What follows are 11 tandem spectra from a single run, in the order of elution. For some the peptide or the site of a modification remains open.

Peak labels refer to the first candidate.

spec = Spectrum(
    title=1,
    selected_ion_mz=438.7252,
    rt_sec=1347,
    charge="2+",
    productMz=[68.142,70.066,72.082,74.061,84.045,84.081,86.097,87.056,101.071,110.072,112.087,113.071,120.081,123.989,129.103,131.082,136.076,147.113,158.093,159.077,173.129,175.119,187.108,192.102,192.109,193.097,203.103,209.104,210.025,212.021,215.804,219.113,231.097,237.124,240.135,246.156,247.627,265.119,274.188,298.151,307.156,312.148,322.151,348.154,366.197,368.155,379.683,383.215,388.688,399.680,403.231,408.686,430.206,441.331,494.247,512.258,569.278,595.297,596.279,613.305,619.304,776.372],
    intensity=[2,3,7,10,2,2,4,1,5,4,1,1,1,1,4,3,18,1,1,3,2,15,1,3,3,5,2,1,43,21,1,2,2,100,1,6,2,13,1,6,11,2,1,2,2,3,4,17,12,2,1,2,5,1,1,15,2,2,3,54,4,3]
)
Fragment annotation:
| m/z | ion |
|---|---|
| 175.119 | y1 |
| 274.188 | y2 |
| 403.231 | y3 |
| 619.304 | y5 |
| 159.077 | b2 |
| 158.093 | y1-NH3 |
| 240.135 | b3-H2O |
| 131.082 | a2 |
| 72.082 | imm. V |
| 74.061 | imm. T |
| 84.045 | imm. E-H2O |
| 112.087 | imm. R-NH3 |
Leading candidate: GTVSEEVR (70%)

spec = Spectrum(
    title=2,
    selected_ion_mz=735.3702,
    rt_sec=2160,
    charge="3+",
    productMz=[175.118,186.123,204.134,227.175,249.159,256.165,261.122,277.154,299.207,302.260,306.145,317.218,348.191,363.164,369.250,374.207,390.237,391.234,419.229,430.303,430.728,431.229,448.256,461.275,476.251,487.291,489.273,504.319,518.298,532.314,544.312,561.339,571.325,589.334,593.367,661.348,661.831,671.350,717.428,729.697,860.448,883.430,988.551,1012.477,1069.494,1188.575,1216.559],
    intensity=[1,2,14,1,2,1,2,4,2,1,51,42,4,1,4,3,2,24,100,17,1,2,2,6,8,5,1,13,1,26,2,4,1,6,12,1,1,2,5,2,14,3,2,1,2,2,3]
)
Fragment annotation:
| m/z | ion |
|---|---|
| 175.118 | y1 |
| 518.298 | y4 |
| 860.448 | y8 |
| 430.728 | y8++ |
| 988.551 | y9 |
| 661.348 | y12++ |
| 671.350 | b6 |
| 883.430 | b8 |
| 1012.477 | b9 |
| 1069.494 | b10 |
| 1216.559 | b11 |
| 1188.575 | a11 |
| 729.697 | precursor-NH3+++ |
Leading candidate: RVTAENPDEGFKPTSGTIER (90%)

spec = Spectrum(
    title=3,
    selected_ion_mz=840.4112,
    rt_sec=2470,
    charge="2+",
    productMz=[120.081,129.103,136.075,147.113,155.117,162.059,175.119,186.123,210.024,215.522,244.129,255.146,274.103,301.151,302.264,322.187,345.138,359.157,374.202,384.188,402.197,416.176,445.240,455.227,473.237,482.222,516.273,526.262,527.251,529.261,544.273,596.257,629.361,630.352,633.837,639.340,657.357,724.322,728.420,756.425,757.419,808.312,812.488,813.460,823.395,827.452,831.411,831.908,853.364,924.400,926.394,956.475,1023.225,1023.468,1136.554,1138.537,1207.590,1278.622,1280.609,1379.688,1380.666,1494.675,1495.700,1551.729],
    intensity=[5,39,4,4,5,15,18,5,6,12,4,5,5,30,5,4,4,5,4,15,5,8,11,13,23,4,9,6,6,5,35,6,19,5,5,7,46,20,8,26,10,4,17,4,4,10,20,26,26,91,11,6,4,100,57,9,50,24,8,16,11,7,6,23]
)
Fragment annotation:
| m/z | ion |
|---|---|
| 175.119 | y1 |
| 322.187 | y2 |
| 482.222 | y3 |
| 596.257 | y4 |
| 724.322 | y5 |
| 853.364 | y6 |
| 924.400 | y7 |
| 1023.468 | y8 |
| 1136.554 | y9 |
| 1207.590 | y10 |
| 1278.622 | y11 |
| 1379.688 | y12 |
| 1551.729 | y14 |
| 186.123 | b2 |
| 301.151 | b3 |
| 402.197 | b4 |
| 473.237 | b5 |
| 544.273 | b6 |
| 657.357 | b7 |
| 756.425 | b8 |
| 384.188 | b4-H2O |
| 455.227 | b5-H2O |
| 526.262 | b6-H2O |
| 527.251 | b6-NH3 |
| 639.340 | b7-H2O |
| 374.202 | a4 |
| 445.240 | a5 |
| 629.361 | a7 |
| 831.411 | precursor-H2O++ |
| 831.908 | precursor-NH3++ |
| 244.129 | int(TAA) |
| 274.103 | int(GDT) |
| 345.138 | int(GDTA) |
| 359.157 | int(DTAA) |
| 120.081 | imm. F |
Leading candidate: KGDTAAIVAEQNC[+57.0215]FR (99%)

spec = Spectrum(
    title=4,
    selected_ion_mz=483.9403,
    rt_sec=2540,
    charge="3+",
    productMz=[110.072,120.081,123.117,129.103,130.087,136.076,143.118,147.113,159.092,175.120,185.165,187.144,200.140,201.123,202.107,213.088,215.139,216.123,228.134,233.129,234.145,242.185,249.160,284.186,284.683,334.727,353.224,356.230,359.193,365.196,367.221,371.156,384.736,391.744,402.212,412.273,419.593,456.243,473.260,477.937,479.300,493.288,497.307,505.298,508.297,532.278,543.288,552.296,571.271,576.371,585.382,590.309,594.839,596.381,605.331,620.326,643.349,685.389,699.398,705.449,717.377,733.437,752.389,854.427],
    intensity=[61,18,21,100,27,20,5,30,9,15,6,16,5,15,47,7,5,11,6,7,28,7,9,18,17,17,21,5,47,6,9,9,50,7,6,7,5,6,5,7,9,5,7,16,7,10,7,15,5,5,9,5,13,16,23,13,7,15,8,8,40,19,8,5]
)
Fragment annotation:
| m/z | ion |
|---|---|
| 147.113 | y1 |
| 234.145 | y2 |
| 505.298 | y5 |
| 620.326 | y6 |
| 717.377 | y7 |
| 359.193 | y7++ |
| 605.331 | y11++ |
| 497.307 | b4 |
| 249.160 | b4++ |
| 596.381 | b5 |
| 733.437 | b6 |
| 367.221 | b6++ |
| 473.260 | b8++ |
| 552.296 | b10++ |
| 129.103 | y1-H2O |
| 130.087 | y1-NH3 |
| 532.278 | y10-H2O++ |
| 479.300 | b4-H2O |
| 543.288 | b10-H2O++ |
| 643.349 | b12-H2O++ |
| 477.937 | precursor-H2O+++ |
| 200.140 | int(QV-CO) |
| 201.123 | int(IS) |
| 213.088 | int(PD) |
| 228.134 | int(QV) |
| 242.185 | int(LK) |
| 356.230 | int(KQV) |
| 365.196 | int(QVH) |
| 371.156 | int(PDTG) |
| 493.288 | int(KQVH) |
| 571.271 | int(PDTGIS) |
| 110.072 | imm. H |
Leading candidate: [+27.9949]-VLKQVHPDTGISK (85%)

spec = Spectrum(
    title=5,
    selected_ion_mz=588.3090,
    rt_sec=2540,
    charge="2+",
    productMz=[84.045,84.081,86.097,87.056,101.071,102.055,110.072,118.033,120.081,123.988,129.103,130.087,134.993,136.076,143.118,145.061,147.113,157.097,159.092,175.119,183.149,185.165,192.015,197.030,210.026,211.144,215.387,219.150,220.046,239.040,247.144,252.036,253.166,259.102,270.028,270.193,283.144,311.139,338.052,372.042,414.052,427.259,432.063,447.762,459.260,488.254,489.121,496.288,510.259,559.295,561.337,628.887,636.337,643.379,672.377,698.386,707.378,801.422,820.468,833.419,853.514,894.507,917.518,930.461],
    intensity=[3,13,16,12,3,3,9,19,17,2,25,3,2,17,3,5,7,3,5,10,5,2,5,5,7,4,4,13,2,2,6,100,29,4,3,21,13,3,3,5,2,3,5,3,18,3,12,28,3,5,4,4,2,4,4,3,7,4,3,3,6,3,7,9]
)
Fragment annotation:
| m/z | ion |
|---|---|
| 147.113 | y1 |
| 636.337 | y6 |
| 707.378 | y7 |
| 820.468 | y8 |
| 917.518 | y9 |
| 459.260 | y9++ |
| 145.061 | b2 |
| 259.102 | b3 |
| 129.103 | y1-H2O |
| 130.087 | y1-NH3 |
| 643.379 | y7-CH4SO |
| 853.514 | y9-CH4SO |
| 427.259 | y9-CH4SO++ |
| 84.081 | imm. K-NH3 |
| 86.097 | imm. L/I |
| 87.056 | imm. N |
Leading candidate: SGNPLAM[+15.9949]TAGIK (85%)

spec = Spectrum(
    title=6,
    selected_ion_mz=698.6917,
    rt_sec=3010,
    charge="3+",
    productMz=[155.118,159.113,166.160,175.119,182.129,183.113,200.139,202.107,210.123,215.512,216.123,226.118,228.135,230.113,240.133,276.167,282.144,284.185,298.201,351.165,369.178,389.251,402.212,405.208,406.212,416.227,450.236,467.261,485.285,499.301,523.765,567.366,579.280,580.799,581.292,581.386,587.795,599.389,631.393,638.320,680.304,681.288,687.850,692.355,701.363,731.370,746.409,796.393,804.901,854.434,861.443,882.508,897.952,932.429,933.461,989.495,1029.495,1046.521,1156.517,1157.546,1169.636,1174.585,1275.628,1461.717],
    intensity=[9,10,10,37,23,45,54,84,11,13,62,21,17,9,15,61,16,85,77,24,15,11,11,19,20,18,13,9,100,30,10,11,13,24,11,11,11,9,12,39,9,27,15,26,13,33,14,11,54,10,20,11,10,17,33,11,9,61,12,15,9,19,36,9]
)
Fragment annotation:
| m/z | ion |
|---|---|
| 175.119 | y1 |
| 389.251 | y3 |
| 631.393 | y5 |
| 746.409 | y6 |
| 861.443 | y7 |
| 989.495 | y8 |
| 1046.521 | y9 |
| 523.765 | y9++ |
| 1174.585 | y10 |
| 587.795 | y10++ |
| 1275.628 | y11 |
| 638.320 | y11++ |
| 687.850 | y12++ |
| 1461.717 | y13 |
| 731.370 | y13++ |
| 804.901 | y14++ |
| 854.434 | y15++ |
| 897.952 | y16++ |
| 933.461 | y17++ |
| 228.135 | b2 |
| 1029.495 | y9-NH3 |
| 1157.546 | y10-NH3 |
| 579.280 | y10-NH3++ |
| 796.393 | y14-NH3++ |
| 210.123 | b2-H2O |
| 282.144 | b3-NH3 |
| 369.178 | b4-NH3 |
| 467.261 | b5-H2O |
| 701.363 | b7-H2O |
| 200.139 | a2 |
| 692.355 | precursor-H2O+++ |
| 230.113 | int(TQ) |
Leading candidate: QVASVFSVTQGQDDNKTLR at M+1 (99%)

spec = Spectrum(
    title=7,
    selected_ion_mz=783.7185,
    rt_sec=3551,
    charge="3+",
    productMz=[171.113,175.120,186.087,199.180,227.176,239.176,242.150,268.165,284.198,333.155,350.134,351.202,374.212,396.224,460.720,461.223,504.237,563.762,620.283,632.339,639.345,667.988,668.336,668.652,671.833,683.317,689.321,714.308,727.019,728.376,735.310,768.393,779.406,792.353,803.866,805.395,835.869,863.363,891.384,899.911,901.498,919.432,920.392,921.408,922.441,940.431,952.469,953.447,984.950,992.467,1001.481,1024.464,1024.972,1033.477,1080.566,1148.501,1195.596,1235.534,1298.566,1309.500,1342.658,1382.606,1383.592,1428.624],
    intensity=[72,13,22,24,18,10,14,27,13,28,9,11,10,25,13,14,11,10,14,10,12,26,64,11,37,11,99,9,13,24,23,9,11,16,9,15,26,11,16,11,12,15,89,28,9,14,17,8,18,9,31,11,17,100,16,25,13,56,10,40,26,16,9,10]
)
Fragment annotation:
| m/z | ion |
|---|---|
| 504.237 | y4 |
| 632.339 | y5 |
| 779.406 | y6 |
| 563.762 | y9++ |
| 1298.566 | y11 |
| 714.308 | y12++ |
| 792.353 | y14++ |
| 835.869 | y15++ |
| 984.950 | y18++ |
| 1033.477 | y19++ |
| 689.321 | y19+++ |
| 727.019 | y20+++ |
| 171.113 | b2 |
| 284.198 | b3 |
| 803.866 | y15-CH4SO++ |
| 891.384 | y16-NH3++ |
| 1001.481 | y19-CH4SO++ |
| 1024.464 | y19-H2O++ |
| 1024.972 | y19-NH3++ |
| 268.165 | int(LPG) |
| 396.224 | int(PGLQ) |
Leading candidate: VALPGLQSGVEGDAEM[+15.9949]FKENNK (99%)

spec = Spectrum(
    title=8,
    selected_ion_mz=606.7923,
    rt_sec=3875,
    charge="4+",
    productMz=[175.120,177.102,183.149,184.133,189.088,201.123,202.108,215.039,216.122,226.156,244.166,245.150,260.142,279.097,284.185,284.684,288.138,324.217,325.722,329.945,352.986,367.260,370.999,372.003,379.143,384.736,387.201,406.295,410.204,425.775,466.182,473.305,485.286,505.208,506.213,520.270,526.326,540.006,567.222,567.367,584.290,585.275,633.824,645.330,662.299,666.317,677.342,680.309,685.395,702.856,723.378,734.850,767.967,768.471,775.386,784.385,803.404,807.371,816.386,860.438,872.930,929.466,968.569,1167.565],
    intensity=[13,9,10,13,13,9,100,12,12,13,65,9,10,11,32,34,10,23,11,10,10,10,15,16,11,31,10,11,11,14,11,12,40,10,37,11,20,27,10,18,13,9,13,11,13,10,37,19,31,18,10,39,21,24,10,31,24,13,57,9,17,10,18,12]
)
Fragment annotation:
| m/z | ion |
|---|---|
| 244.166 | y2 |
| 520.270 | y4 |
| 1167.565 | y9 |
| 584.290 | y9++ |
| 633.824 | y10++ |
| 677.342 | y11++ |
| 734.850 | y12++ |
| 816.386 | y13++ |
| 872.930 | y14++ |
| 929.466 | y15++ |
| 189.088 | b2 |
| 567.222 | b5 |
| 680.309 | b6 |
| 226.156 | y2-H2O |
| 702.856 | y12-CH4SO++ |
| 784.385 | y13-CH4SO++ |
| 807.371 | y13-H2O++ |
| 662.299 | b6-H2O |
| 775.386 | b7-H2O |
| 379.143 | int(GFC[+71.0371]) |
Leading candidate: STGFC[+71.0371]LIYDSVEDM[+15.9949]KKFEPK (70%)

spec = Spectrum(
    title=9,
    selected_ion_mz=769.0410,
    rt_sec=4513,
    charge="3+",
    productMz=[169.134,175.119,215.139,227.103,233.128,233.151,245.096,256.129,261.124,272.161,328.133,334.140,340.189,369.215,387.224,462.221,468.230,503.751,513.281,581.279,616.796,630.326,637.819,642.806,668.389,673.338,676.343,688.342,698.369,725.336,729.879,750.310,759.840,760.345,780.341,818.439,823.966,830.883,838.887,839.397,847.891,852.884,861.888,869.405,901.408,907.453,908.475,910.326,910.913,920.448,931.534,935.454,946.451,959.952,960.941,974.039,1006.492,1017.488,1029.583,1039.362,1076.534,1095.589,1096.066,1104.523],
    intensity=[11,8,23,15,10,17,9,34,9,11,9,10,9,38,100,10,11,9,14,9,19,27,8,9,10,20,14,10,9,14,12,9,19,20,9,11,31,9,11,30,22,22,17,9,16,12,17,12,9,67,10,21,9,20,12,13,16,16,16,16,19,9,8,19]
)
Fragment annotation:
| m/z | ion |
|---|---|
| 233.151 | y2 |
| 387.224 | y4 |
| 513.281 | b4 |
| 676.343 | b5 |
| 1017.488 | b8 |
| 1104.523 | b9 |
| 725.336 | b12++ |
| 861.888 | b14++ |
| 959.952 | b16++ |
| 215.139 | y2-H2O |
| 272.161 | y3-H2O |
| 369.215 | y4-H2O |
| 642.806 | b11-H2O++ |
| 759.840 | b13-H2O++ |
| 760.345 | b13-NH3++ |
| 852.884 | b14-H2O++ |
| 901.408 | b15-H2O++ |
| 1076.534 | a9 |
| 256.129 | int(PGT) |
Leading candidate: RLQDYGFHSPTM[+15.9949]SWPVPGTL (90%)

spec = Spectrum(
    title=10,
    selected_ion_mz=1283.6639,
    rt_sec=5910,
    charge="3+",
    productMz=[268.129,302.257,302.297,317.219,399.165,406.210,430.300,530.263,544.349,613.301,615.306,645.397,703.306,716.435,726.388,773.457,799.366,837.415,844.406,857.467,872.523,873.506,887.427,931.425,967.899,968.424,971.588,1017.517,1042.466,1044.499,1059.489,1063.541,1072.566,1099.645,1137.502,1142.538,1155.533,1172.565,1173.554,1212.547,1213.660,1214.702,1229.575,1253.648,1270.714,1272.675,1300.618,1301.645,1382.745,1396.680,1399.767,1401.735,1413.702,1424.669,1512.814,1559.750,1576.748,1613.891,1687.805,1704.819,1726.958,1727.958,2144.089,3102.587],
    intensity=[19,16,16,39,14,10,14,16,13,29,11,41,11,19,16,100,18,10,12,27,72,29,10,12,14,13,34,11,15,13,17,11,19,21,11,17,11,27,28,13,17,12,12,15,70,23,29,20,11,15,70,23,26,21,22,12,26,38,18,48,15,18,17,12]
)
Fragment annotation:
| m/z | ion |
|---|---|
| 317.219 | y3 |
| 430.300 | y4 |
| 544.349 | y5 |
| 645.397 | y6 |
| 716.435 | y7 |
| 773.457 | y8 |
| 872.523 | y9 |
| 971.588 | y10 |
| 1099.645 | y11 |
| 1270.714 | y13 |
| 1399.767 | y14 |
| 1512.814 | y15 |
| 1613.891 | y16 |
| 1726.958 | y17 |
| 703.306 | b7 |
| 931.425 | b9 |
| 1059.489 | b10 |
| 1172.565 | b11 |
| 1229.575 | b12 |
| 1300.618 | b13 |
| 1413.702 | b14 |
| 1576.748 | b15 |
| 1704.819 | b16 |
| 1382.745 | y14-NH3 |
| 1063.541 | y21-NH3++ |
| 799.366 | b8-NH3 |
| 1042.466 | b10-NH3 |
| 1155.533 | b11-NH3 |
| 1212.547 | b12-NH3 |
| 1396.680 | b14-NH3 |
| 1559.750 | b15-NH3 |
| 1687.805 | b16-NH3 |
| 530.263 | int(PTSML) |
| 1727.958 | y17 13C |
Leading candidate: FANNGAQLDQLGALYQPTSMLTIEGNQVVGATNIVAK at M+2 (99%)

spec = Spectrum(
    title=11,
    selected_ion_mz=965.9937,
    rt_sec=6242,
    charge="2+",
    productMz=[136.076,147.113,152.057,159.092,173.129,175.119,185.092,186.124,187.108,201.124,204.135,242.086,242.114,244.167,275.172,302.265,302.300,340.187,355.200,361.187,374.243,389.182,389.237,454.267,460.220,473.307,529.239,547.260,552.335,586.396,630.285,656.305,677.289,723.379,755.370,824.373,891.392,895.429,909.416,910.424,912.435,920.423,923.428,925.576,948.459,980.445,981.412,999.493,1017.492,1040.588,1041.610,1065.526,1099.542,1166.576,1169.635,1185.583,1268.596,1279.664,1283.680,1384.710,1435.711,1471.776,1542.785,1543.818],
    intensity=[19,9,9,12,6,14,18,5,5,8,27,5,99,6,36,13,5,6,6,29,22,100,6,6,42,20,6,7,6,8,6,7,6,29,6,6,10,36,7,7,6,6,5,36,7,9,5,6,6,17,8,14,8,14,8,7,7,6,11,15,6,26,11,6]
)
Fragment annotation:
| m/z | ion |
|---|---|
| 147.113 | y1 |
| 204.135 | y2 |
| 275.172 | y3 |
| 374.243 | y4 |
| 473.307 | y5 |
| 586.396 | y6 |
| 925.576 | y9 |
| 1040.588 | y10 |
| 1169.635 | y11 |
| 1283.680 | y12 |
| 1384.710 | y13 |
| 1471.776 | y14 |
| 1542.785 | y15 |
| 185.092 | b2 |
| 242.114 | b3 |
| 389.182 | b4 |
| 460.220 | b5 |
| 547.260 | b6 |
| 891.392 | b9 |
| 186.124 | y2-H2O |
| 187.108 | y2-NH3 |
| 529.239 | b6-H2O |
| 630.285 | b7-H2O |
| 361.187 | a4 |
| 340.187 | int(PLE) |
Leading candidate: [+27.9949]-VGGFASTNEDPLEIVVAGK (90%)

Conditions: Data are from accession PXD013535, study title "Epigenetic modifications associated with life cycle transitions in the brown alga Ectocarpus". Material from Ectocarpus siliculosus was analysed. The study surveys histone post-translational modifications in the brown alga Ectocarpus by mass spectrometry of gel-purified histones. It combines this census with ChIP-seq and RNA-seq of sporophyte and gametophyte generations to relate histone marks to generation-biased gene expression. The deposited runs are identification runs. Experimental condition: strain: Ec32; material: histones from isolated nuclei; extract: acid-extracted histones, SDS-PAGE gel band, protease digest. Proteins were subjected to digestion with trypsin. Measured on Q Exactive HF-X (HCD).